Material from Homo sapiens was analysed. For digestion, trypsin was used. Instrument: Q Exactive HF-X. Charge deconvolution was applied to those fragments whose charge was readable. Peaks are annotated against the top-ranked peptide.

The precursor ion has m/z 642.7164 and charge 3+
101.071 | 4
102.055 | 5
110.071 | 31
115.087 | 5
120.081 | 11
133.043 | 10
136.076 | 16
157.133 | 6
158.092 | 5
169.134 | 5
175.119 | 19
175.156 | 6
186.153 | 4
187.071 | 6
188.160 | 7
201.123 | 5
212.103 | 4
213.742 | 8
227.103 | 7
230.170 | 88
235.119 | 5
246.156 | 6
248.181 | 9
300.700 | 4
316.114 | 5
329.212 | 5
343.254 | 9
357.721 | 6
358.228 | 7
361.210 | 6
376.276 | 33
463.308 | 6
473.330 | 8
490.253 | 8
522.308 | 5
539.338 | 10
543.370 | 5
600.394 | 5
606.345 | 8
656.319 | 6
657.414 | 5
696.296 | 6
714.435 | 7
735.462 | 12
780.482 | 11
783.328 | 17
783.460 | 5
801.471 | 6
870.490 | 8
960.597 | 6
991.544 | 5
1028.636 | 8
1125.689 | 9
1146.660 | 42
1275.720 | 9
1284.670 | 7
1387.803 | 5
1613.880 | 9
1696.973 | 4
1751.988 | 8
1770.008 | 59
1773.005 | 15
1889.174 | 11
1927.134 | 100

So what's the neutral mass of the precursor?
1925.127 Da, calculated as (m/z − 1.00728) × 3.

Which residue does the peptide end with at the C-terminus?
K (lysine).

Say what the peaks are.
376.276  y1
539.338  y2
780.482  y4
361.210  b1
490.253  b2
960.597  b4
1146.660  b6
1387.803  b8
522.308  y2-NH3
101.071  imm(Q)
102.055  imm(E)
136.076  imm(Y)
230.170  cleaved tag

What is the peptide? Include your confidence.
(tmt)-MELK(tmt)ADQLYK(tmt) (prob. 0.99)

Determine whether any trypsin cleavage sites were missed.
Yes; the enzyme missed 1, after K4.

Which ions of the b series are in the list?
b1, b2, b4, b6 and b8.